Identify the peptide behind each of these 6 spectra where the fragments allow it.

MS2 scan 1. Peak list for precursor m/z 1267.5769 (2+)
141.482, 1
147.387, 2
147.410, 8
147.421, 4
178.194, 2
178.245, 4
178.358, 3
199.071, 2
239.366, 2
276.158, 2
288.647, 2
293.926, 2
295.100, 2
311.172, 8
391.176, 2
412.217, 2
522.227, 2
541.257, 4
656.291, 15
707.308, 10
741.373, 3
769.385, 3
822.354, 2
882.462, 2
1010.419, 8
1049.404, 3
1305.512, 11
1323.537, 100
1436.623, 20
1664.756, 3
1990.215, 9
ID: ESLPVNTEDIIPTDTSDANMDEK (high)
Calculated monoisotopic mass: 2533.1378 Da; Residues whose order the peaks leave open: E1-T7, D9-I10, P12-D14, T15-D17, A18-N19, E22-K23
Fragment annotation:
199.07,b2-H2O
276.16,y2
311.17,int(PVN)
391.18,y3
522.23,y4
656.29,int(PVNTED)
707.31,y6
741.37,b7
1010.42,y9
1305.51,y12-H2O
1323.54,y12
1436.62,y13
1664.76,y15

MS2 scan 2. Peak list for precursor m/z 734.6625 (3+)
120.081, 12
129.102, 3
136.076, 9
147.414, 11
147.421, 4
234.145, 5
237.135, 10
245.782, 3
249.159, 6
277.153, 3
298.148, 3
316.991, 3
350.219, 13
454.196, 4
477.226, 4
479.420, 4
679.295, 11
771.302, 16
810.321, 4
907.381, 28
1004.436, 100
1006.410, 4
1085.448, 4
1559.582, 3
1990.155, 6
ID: YIEESQMFGLPPMSDQDSK (high)
Calculated monoisotopic mass: 2200.9657 Da; Residues whose order the peaks leave open: Y1-I2, E3-G9, S14-D15, Q16-D17, S18-K19
Fragment annotation:
120.08,immonium F
129.10,y1-H2O
136.08,immonium Y
234.15,y2
249.16,a2
277.15,b2
454.20,y8²⁺
477.23,y4
679.30,y6
810.32,y7
907.38,y8
1004.44,y9
1085.45,b9

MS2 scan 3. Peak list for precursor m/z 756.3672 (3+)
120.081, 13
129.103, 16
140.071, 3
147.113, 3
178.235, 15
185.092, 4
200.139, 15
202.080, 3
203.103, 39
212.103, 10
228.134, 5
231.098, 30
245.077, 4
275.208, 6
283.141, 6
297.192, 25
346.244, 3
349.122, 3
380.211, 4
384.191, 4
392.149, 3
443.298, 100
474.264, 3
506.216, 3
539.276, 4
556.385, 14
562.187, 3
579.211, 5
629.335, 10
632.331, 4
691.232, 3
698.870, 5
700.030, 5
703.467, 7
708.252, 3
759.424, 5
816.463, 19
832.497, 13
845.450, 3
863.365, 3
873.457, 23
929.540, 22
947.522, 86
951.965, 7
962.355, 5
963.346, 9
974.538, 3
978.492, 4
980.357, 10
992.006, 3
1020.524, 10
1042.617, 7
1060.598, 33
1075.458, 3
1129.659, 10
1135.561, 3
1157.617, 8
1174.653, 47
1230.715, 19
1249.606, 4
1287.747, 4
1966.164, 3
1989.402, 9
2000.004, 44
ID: TESNM[Oxidation]ETGNINIDEFLPAKK (very high)
Calculated monoisotopic mass: 2266.0787 Da; Residues whose order the peaks leave open: T1-E2, S3-M5, T7-N9, E14-F15
Fragment annotation:
120.08,immonium F
129.10,y1-H2O
147.11,y1
200.14,int(AK)
203.10,a2
228.13,int(NI)
231.10,b2
245.08,int(DE)
275.21,y2
297.19,int(PAK)
346.24,y3
443.30,y4
474.26,y8²⁺
556.39,y5
562.19,b5-NH3
579.21,b5
691.23,b6-NH3
708.25,b6
832.50,y7
947.52,y8
962.36,b9-H2O
963.35,b9-NH3
980.36,b9
1060.60,y9
1157.62,y10-NH3
1174.65,y10
1287.75,y11

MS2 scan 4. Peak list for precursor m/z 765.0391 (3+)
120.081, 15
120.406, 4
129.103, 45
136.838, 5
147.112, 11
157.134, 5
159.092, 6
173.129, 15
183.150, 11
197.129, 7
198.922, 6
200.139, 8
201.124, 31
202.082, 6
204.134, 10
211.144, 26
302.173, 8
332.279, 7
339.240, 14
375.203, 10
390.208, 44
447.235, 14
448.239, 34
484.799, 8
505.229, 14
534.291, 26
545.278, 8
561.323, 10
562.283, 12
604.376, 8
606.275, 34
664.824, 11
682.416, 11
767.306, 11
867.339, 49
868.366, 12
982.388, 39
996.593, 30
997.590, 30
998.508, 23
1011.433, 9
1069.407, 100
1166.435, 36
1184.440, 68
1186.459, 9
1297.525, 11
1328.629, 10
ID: IPLKPVFSNLDSDTC[Carbamidomethyl]TDNEK (high)
Calculated monoisotopic mass: 2292.0944 Da; Residues whose order the peaks leave open: I1-P2, L3-N9, T14-C15, D17-E19
Fragment annotation:
120.08,immonium F
129.10,y1-H2O
147.11,y1
183.15,a2
197.13,int(PV)
202.08,int(SN)
211.14,b2
339.24,int(PLK)
505.23,y4
606.28,y5
867.34,y7
982.39,y8
996.59,b9
997.59,b9 iso1
1069.41,y9
1166.44,y10-H2O
1184.44,y10
1297.53,y11

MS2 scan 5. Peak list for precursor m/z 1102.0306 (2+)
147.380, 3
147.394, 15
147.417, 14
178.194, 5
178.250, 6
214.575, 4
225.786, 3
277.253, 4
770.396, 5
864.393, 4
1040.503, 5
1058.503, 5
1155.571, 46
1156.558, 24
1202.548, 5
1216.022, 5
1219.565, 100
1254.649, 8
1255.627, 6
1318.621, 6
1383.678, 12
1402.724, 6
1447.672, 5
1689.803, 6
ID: ILSEANQEVPEELEQM[Oxidation]ATR (low)
Fragment annotation:
1155.57,y10-CH4SO
1202.55,y10-NH3
1219.57,y10
1318.62,y11
1383.68,y12-CH4SO
1447.67,y12
1689.80,y14

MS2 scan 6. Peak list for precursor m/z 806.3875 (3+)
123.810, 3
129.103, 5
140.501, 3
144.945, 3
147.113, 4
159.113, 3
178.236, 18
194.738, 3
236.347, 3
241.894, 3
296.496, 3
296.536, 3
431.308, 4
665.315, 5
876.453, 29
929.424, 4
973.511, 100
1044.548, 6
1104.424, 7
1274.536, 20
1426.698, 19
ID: KIGEDSDDDELGVAPPVNDIYR (low)
Fragment annotation:
876.45,y7
929.42,y17-NH3²⁺
973.51,y8
1044.55,y9
1104.42,b10
1274.54,b12

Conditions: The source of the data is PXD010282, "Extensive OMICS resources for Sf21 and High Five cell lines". Species in the dataset: Spodoptera frugiperda and Trichoplusia ni. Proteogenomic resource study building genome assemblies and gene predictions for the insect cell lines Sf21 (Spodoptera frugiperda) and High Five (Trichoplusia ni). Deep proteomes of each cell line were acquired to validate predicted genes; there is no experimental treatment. The digest was prepared with trypsin. Fragment m/z values are singly charged equivalents where a charge could be assigned, and as recorded otherwise.